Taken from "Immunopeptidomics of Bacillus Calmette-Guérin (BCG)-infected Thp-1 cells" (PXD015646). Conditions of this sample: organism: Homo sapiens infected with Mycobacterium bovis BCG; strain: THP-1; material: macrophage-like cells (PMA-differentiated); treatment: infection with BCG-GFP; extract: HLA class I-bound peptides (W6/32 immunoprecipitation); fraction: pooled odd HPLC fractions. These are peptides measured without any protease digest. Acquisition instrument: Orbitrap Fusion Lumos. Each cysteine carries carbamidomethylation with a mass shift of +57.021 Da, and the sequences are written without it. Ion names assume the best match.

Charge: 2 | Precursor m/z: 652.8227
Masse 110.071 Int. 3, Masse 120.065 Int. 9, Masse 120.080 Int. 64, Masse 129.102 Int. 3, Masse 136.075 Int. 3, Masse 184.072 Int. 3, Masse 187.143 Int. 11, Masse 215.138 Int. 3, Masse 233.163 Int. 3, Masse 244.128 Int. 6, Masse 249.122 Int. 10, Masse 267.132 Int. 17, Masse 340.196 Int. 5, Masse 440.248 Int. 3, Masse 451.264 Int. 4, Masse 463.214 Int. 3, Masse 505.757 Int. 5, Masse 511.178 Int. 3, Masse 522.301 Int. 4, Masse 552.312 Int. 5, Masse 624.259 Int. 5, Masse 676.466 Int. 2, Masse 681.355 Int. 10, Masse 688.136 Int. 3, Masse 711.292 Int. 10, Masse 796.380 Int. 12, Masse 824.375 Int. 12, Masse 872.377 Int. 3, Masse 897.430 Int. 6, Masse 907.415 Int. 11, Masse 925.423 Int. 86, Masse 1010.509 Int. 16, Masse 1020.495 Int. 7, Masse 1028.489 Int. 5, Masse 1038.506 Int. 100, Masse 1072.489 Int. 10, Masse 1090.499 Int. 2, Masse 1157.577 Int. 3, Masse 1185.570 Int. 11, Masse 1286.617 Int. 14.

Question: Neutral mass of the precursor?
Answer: With 1.00728 as the proton mass, (m/z − 1.00728) × 2 = 1303.631 Da.

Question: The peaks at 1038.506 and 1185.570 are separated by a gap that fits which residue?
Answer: Observed 147.064, residue mass 147.068, matched to phenylalanine (F).

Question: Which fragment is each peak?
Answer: 120.065 [y1], 267.132 [y2], 1090.499 [y9], 215.138 [b2], 552.312 [b5], 681.355 [b6], 796.380 [b7], 925.423 [b8], 463.214 [b8++], 1038.506 [b9], 1185.570 [b10], 249.122 [y2-H2O], 872.377 [y7-H2O], 1072.489 [y9-H2O], 907.415 [b8-H2O], 1020.495 [b9-H2O], 187.143 [a2], 897.430 [a8], 1010.509 [a9], 1157.577 [a10], 451.264 [internal LSLH], 511.178 [internal HEDE], 110.071 [H immonium], 120.080 [F immonium]

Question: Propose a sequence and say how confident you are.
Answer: TLSLHEDELFT (confident)

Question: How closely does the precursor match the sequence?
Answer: Calculated m/z: 652.8221; error: +1.0 ppm.

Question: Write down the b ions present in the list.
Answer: b2, b5, b6, b7, b8, b9 and b10.